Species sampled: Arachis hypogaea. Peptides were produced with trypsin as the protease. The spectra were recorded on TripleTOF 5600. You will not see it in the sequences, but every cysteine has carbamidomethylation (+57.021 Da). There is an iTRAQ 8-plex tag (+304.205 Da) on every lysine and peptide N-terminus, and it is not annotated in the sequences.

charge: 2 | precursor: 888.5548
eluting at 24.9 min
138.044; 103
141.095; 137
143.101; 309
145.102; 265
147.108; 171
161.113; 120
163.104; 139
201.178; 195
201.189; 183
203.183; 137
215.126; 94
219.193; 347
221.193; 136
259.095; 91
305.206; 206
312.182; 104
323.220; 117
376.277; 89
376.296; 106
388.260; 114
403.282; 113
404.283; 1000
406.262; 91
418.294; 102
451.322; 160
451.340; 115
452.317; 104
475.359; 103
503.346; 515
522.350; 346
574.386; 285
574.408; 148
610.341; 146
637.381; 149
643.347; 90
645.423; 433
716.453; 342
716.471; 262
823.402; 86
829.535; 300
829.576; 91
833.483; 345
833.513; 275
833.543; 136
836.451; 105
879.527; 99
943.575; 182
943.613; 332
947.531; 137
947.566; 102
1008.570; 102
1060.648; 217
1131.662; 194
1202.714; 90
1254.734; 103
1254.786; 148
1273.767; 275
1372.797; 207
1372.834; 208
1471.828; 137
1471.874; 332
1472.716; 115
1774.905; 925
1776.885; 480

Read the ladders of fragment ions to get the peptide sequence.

The precursor sits at m/z 888.5548 with charge 2+, so the neutral mass is 1775.095 Da.

From the C-terminus, the y series, with water plus one proton (19.018) as its origin:
y1 451.322: +432.304 = K(+304.21)
y2 522.350: +71.028 = A
y3 637.381: +115.031 = D
y5 833.513: +196.132 = perhaps P + V (order unknown)
y7 1060.648: +227.135 = perhaps A + R, or L/I + N, or Q + V (order unknown)
y9 1202.714: +142.066 = tentatively A + A
How far from the last y ion to MH+? 573.39 = perhaps L/I + R, after taking off the terminal +304.21 (order unknown)

b series from the N-terminal end, starting value H+ (1.007):
b1 404.283: +403.276 = V with the terminal +304.21
b2 503.346: +99.063 = V
b3 574.386: +71.040 = A
b4 645.423: +71.037 = A
b5 716.453: +71.030 = A
b6 829.535: +113.082 = L/I
b7 943.575: +114.040 = N
b? 1254.734: +311.159 = a gap (residues unknown)
Between the last b ion and the whole peptide (MH+ - H2O): 503.36 = a gap (residues unknown)

The steps fix VVAAALN(196.132 Da)DAK, where a mass stands for residues that they leave open. Each L may be isoleucine.

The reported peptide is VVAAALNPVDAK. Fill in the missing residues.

196.132: PV, 196.121 by calculation
Peptide mass: 1775.077 Da (calculated).

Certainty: firm, 99%
Labelled peaks: 404.283 [b1]; 451.322 [y1]; 475.359 [a2]; 503.346 [b2]; 522.350 [y2]; 574.386 [b3]; 637.381 [y3]; 645.423 [b4]; 716.453 [b5]; 829.535 [b6]; 833.513 [y5]; 879.527 [precursor-H2O 2+]; 943.575 [b7]; 947.531 [y6]; 1060.648 [y7]; 1131.662 [y8]; 1202.714 [y9]; 1254.734 [b10]; 1372.797 [y11]